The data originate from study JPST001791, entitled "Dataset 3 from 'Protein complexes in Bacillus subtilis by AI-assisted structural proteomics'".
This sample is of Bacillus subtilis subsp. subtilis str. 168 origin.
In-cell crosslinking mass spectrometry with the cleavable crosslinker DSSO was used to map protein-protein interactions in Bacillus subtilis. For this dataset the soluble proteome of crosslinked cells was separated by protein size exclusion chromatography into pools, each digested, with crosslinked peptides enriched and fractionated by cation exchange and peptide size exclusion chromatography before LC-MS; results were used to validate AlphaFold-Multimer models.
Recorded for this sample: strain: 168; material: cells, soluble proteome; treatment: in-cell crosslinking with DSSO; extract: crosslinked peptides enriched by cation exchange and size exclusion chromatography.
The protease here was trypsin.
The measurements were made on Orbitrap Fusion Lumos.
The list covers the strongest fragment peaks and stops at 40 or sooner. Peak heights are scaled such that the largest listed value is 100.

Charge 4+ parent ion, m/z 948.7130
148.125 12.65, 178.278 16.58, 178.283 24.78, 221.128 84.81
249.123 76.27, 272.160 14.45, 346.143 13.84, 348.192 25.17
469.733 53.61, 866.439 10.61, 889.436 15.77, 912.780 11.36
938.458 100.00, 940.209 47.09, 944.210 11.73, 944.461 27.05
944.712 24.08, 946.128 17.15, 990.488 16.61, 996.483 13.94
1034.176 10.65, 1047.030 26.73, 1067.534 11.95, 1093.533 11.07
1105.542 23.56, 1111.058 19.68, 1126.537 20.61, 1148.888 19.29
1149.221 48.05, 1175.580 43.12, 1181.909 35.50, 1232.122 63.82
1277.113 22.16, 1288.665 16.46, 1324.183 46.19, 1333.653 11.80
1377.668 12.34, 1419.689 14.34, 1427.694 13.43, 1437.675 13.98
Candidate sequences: {"TFVMDVLIDDLHFETFRGDGMIISTPTGSTAYNK": "60%"}
Precursor neutral mass: 3790.823 Da
Marked peaks:
148.125 12.65 <?>, 178.278 16.58 <?>, 178.283 24.78 <?>, 221.128 84.81 <a2>
249.123 76.27 <b2>, 272.160 14.45 <?>, 346.143 13.84 <int. VMD>, 348.192 25.17 <b3>
469.733 53.61 <y9^2+>, 866.439 10.61 <?>, 889.436 15.77 <b23^3+>, 912.780 11.36 <?>
938.458 100.00 <y9>, 940.209 47.09 <?>, 944.210 11.73 <prec-18^4+>, 944.461 27.05 <prec-17^4+>
944.712 24.08 <prec-17^4+ isotope>, 946.128 17.15 <?>, 990.488 16.61 <?>, 996.483 13.94 <?>
1034.176 10.65 <?>, 1047.030 26.73 <?>, 1067.534 11.95 <?>, 1093.533 11.07 <?>
1105.542 23.56 <?>, 1111.058 19.68 <?>, 1126.537 20.61 <y11>, 1148.888 19.29 <y31^3+>
1149.221 48.05 <y31^3+ isotope>, 1175.580 43.12 <?>, 1181.909 35.50 <y32^3+>, 1232.122 63.82 <?>
1277.113 22.16 <b22^2+>, 1288.665 16.46 <?>, 1324.183 46.19 <?>, 1333.653 11.80 <b23^2+>
1377.668 12.34 <?>, 1419.689 14.34 <?>, 1427.694 13.43 <b25^2+>, 1437.675 13.98 <?>